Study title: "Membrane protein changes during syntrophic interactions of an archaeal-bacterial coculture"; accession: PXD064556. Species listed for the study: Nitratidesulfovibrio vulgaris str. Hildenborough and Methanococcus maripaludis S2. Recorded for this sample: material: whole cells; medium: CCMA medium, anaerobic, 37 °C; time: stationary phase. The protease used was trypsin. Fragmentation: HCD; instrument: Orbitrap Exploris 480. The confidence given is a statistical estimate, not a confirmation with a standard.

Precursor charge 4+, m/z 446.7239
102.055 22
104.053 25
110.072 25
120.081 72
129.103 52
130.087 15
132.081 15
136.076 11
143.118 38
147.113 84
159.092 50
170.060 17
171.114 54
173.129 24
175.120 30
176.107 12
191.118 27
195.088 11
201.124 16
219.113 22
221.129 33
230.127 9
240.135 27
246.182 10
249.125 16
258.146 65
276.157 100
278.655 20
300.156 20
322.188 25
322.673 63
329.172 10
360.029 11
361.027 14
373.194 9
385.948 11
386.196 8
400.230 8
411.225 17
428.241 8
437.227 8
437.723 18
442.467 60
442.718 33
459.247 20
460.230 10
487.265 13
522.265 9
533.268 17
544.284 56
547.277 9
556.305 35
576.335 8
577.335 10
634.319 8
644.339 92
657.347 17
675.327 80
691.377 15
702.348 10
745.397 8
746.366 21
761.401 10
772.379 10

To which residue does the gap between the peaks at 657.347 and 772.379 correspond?
Between the peaks lies a gap of 115.032, matching aspartate (D), for which the residue mass is 115.027.

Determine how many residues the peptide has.
The peptide has 14 residues.

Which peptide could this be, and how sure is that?
WGHVKEQFDTPHFR
Match probability: 0.99

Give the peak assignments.
120.081 imm(F), 442.467 precursor-NH3^4, 159.092 imm(W), 556.305 y4, 442.718 precursor-NH3^4+i, 175.120 y1, 110.072 imm(H), 322.188 y2, 102.055 imm(E), 278.655 y4^2, 459.247 y3, 533.268 y13^3, 657.347 y5, 385.948 y12^4, 329.172 y5^2, 460.230 y7^2, 702.348 y11^2, 772.379 y6, 230.127 y3^2, 386.196 y12^4+i